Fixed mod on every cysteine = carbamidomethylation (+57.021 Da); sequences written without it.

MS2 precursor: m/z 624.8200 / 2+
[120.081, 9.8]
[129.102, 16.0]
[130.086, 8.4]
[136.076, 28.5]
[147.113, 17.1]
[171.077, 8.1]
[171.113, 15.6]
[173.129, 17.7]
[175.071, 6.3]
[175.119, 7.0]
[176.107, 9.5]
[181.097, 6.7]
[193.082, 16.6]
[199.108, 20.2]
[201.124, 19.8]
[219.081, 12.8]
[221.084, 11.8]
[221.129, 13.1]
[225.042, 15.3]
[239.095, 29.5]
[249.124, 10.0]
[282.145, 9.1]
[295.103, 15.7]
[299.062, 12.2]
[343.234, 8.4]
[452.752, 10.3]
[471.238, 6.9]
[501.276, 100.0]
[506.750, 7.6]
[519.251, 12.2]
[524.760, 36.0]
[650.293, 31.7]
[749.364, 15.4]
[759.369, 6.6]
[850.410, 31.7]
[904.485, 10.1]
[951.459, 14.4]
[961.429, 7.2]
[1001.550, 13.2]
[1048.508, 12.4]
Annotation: a2 173.129; y1 175.119; b2 201.124; y5 519.251; y10++ 524.760; y6 650.293; y7 749.364; y8 850.410; y9 951.459; y10 1048.508
Peptide matches: {"LSPTTVMSEGAR": "90%"}
Modifications: none
Calculated monoisotopic mass: 1247.6180 Da
Intensity explained: 30%
From protein: Flavin reductase (NADPH) (BLVRB, P30043)
Organism: Homo sapiens
Precursor neutral mass: 1247.625 Da
Residues the ladder does not order: L1-S2, S8-A11

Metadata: Sample organism: Homo sapiens. Sample conditions: material: erythroid cells differentiated from umbilical cord blood; fraction: SCX fraction 1; method: label-free, Q Exactive. Fragmentation was done with HCD.